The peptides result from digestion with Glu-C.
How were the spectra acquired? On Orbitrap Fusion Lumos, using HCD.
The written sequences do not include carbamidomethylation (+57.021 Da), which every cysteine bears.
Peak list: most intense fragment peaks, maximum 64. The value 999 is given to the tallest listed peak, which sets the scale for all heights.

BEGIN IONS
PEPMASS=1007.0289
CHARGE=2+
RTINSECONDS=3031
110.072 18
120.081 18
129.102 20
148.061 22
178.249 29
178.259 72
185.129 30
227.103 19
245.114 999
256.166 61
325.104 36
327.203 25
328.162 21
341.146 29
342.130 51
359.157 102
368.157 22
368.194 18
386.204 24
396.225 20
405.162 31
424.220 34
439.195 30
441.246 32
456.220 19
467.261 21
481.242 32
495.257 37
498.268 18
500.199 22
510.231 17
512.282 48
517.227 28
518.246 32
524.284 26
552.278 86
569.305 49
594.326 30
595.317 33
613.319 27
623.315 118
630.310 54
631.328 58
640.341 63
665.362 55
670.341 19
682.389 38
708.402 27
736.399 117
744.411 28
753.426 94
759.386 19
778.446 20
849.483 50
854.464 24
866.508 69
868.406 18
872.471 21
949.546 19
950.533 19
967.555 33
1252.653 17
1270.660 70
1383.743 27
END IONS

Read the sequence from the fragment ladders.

A neutral mass of 2012.043 Da follows from the precursor at m/z 1007.0289 with charge 2+.

y series, read from the C-terminus, starting from water plus a proton (19.018):
y1 148.061: +129.043 = E
y2 245.114: +97.053 = P
y3 359.157: +114.043 = N
y5 517.227: +158.070 = perhaps A + S, or G + T (order unknown)
y6 630.310: +113.083 = L/I
Interval from the last y ion to the full peptide (MH+): 1382.74 = an unread stretch

b series, read from the N-terminus, starting from a proton (1.007):
b2 185.129: +184.122 = perhaps A + L/I (order unknown)
b3 256.166: +71.037 = A
b4 327.203: +71.037 = A
b5 441.246: +114.043 = N
b6 512.282: +71.036 = A
b7 569.305: +57.023 = G
b8 640.341: +71.036 = A
b9 753.426: +113.085 = L/I
b10 866.508: +113.082 = L/I
b11 967.555: +101.047 = T
b ion 1270.660: +303.105 = an unread stretch
b ion 1383.743: +113.083 = L/I

From these steps alone: <184.122>AANAGALLT<303.105>LL<158.070>NPE. L = Leu or Ile.

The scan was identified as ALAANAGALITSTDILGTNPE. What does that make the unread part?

AL weighs 184.121, for the gap of 184.122.
STD weighs 303.107, for the gap of 303.105.
GT weighs 158.069, for the gap of 158.070.
Whole peptide: calculated 2012.043 Da, measured 2012.043.

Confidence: 0.99
Assignments: y1+ (148.061) | b2+ (185.129) | y2-H2O+ (227.103) | y2+ (245.114) | b3+ (256.166) | b4+ (327.203) | internal AANA (328.162) | y3-H2O+ (341.146) | y3-NH3+ (342.130) | y3+ (359.157) | internal LGTN (386.204) | internal TSTD (405.162) | b5-NH3+ (424.220) | b5+ (441.246) | b6-NH3+ (495.257) | y5-NH3+ (500.199) | b6+ (512.282) | y5+ (517.227) | b7-NH3+ (552.278) | b7+ (569.305) | b8-NH3+ (623.315) | y6+ (630.310) | b8+ (640.341) | b9-NH3+ (736.399) | b9+ (753.426) | b10-NH3+ (849.483) | b10+ (866.508) | b11-H2O+ (949.546) | b11-NH3+ (950.533) | b11+ (967.555) | b14-H2O+ (1252.653) | b14+ (1270.660) | b15+ (1383.743)